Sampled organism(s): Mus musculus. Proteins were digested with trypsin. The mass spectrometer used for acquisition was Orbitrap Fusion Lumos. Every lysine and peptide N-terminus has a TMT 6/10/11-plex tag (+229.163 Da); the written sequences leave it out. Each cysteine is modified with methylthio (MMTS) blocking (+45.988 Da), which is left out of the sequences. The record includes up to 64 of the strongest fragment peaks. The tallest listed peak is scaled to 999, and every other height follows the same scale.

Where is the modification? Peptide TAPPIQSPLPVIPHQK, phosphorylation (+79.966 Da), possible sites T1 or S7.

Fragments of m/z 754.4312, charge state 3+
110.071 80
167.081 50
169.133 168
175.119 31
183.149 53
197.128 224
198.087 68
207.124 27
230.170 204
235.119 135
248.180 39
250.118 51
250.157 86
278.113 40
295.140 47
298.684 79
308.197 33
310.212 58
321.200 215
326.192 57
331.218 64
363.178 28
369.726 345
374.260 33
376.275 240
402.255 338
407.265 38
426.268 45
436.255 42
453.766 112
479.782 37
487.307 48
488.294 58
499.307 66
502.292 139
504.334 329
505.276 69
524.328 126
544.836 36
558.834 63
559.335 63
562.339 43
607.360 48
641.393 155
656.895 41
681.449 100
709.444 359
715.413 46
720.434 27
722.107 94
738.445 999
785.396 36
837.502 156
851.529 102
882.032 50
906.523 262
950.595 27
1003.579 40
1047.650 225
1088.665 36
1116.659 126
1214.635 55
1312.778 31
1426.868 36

The modification resides on S7; written in full, TAPPIQS(ph)PLPVIPHQK. S7, not T1, is consistent with b2 at 402.255, b5 at 709.444 and b6 at 837.502.

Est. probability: 0.99
Peak assignments: y1 at 376.275 | y2 at 504.334 | y3 at 641.393 | y3^2+ at 321.200 | y4 at 738.445 | y4^2+ at 369.726 | y5 at 851.529 | y5^2+ at 426.268 | y6 at 950.595 | y7 at 1047.650 | y7^2+ at 524.328 | b1 at 331.218 | b2 at 402.255 | b3 at 499.307 | b5 at 709.444 | b6 at 837.502 | b9 at 1214.635 | y2-NH3 at 487.307 | y4-H2O at 720.434 | b7-H3PO4 at 906.523 | b8-H3PO4 at 1003.579 | b9-H3PO4 at 1116.659 | b11-H3PO4 at 1312.778 | a2 at 374.260 | a5 at 681.449 | int PV-CO at 169.133 | int PV at 197.128 | int PH-CO at 207.124 | int PH at 235.119 | int PPI at 308.197 | int LPV at 310.212 | int PHQ at 363.178 | int PLPV at 407.265 | int PPIQ at 436.255 | immonium H at 110.071 | tag ion at 230.170